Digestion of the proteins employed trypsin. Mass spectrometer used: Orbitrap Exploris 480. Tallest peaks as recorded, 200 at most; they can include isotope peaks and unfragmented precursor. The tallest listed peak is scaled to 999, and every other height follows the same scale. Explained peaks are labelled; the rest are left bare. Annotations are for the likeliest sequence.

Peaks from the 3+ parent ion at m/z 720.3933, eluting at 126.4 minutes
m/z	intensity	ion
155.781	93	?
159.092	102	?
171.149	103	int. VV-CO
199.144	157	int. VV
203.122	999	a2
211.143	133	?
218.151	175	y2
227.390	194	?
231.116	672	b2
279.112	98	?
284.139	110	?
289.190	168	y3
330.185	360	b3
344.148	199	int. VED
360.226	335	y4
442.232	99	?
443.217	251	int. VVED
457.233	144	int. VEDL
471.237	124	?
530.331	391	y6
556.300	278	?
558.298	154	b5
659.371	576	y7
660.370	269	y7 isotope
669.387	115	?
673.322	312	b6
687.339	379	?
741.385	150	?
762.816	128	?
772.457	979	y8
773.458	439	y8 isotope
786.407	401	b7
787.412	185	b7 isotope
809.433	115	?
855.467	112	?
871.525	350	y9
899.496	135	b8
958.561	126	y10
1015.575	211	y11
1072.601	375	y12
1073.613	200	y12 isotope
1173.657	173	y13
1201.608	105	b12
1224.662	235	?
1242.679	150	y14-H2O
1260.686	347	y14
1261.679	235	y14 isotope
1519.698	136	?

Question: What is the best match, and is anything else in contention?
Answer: MVVVEDLISTGGSVLEAVAAAK 99%

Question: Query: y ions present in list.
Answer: y2, y3, y4, y6, y7, y8, y9, y10, y11, y12, y13 and y14.

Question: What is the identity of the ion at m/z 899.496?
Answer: Ion b8 is the peak at m/z 899.496: the first 8 residues (MVVVEDLI), charge 1+.

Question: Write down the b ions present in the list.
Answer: b2, b3, b5, b6, b7, b8 and b12.

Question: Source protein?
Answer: Orotate phosphoribosyltransferase (pyrE, Q04LJ2), residues 118 to 139.